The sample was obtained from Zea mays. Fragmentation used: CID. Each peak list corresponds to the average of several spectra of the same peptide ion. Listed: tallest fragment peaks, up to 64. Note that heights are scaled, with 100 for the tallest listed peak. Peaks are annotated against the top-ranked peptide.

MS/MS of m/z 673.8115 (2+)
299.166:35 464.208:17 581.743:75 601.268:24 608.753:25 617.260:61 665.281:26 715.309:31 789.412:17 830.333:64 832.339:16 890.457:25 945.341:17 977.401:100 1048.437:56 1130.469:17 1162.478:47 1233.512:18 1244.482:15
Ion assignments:
  464.21 y4
  601.27 y5 +H
  715.31 y6 +N
  830.33 y7 +D
  977.40 y8 +F
  1048.44 y9 +A
  1162.48 y10 +N
  581.74 y10^2
  1233.51 y11 +A
  617.26 y11^2
  299.17 b3 +IAN
  608.75 y11-NH3^2
Matches:
1) IANAFDNHMDAK | 0.99
Chemical formula: C57H87N17O19S | Intensity explained: 81% | Residues whose order the peaks leave open: M9-K12